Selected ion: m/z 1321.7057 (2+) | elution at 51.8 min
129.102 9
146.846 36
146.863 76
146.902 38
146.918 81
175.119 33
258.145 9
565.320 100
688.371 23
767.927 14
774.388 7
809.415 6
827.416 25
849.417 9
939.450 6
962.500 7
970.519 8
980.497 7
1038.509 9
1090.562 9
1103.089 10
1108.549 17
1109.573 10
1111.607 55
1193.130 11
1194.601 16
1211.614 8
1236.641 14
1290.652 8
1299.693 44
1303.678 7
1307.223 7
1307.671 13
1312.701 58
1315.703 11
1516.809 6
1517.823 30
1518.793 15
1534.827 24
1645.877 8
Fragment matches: 175.12 (y1 +R); 565.32 (y4 +SFR); 827.42 (y6 +FD); 1211.61 (y10); 1534.83 (y13 +PII); 767.93 (y13++); 1111.61 (y19++); 1193.13 (y20++ +Y); 1236.64 (y21++ +S); 258.15 (b3 +VAS); 980.50 (b9); 1108.55 (b10 +Q); 809.42 (y6-H2O); 939.45 (y7-NH3); 1038.51 (y8-NH3); 1194.60 (y10-NH3); 1307.67 (y11-NH3); 1516.81 (y13-H2O); 1517.82 (y13-NH3); 1645.88 (y14-NH3); 1103.09 (y19-NH3++); 849.42 (b8-H2O); 962.50 (b9-H2O); 1090.56 (b10-H2O); 1312.70 (parent-H2O++)
Proposed sequence: VASYPFTTLQPIIGVVEFDSFRR
Match probability: 90%
Formula: C124H188N30O34
Theoretical neutral mass: 2641.3904 Da
Matched intensity: 57%
From protein: GTPase Obg (obg, B2UQ30)
Stretches of unproven order: V1-A2, P5-L9, P11-I13, G14-E17, F18-D19, S20-R22

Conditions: The biological material was derived from Akkermansia muciniphila ATCC BAA-835. Sample conditions: strain: MucT (ATCC BAA-835); material: cells; medium: basal medium; treatment: vehicle control; time: 21 h. Proteins were digested with trypsin. Data were collected with HCD fragmentation on Orbitrap Exploris 480.